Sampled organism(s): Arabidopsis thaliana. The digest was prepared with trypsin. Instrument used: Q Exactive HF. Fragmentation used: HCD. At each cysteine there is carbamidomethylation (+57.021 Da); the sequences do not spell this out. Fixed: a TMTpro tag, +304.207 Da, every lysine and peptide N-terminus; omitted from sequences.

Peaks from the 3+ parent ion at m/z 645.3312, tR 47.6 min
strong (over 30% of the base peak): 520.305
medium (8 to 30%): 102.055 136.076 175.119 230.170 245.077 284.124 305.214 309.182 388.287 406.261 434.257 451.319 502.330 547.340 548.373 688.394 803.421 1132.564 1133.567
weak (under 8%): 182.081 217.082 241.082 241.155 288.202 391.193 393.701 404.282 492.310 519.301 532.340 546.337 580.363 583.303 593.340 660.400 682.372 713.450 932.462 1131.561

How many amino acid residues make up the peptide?
11 amino acid residues.

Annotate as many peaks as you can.
| m/z | ion |
|---|---|
| 182.081 | y1 +Y |
| 713.450 | y3 +KV |
| 1131.561 | y6 +EEC |
| 406.261 | b1 +T |
| 520.305 | b2 +N |
| 688.394 | b4 +PA |
| 803.421 | b5 +D |
| 932.462 | b6 +E |
| 492.310 | a2 |
| 660.400 | a4 |
| 284.124 | int. PAD |
| 102.055 | immonium E |
| 136.076 | immonium Y |
| 305.214 | cleaved tag |

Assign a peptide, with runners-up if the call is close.
TNPADEECKVY
Chance of being right: 99%

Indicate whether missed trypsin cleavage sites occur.
Count: 1. Location: after K9.

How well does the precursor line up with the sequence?
The expected m/z is 645.3322, making the error -1.6 ppm.

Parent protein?
Glyceraldehyde-3-phosphate dehydrogenase GAPB, chloroplastic (GAPB, P25857), residues 436 to 446; it is shared, with other genes numbering 2.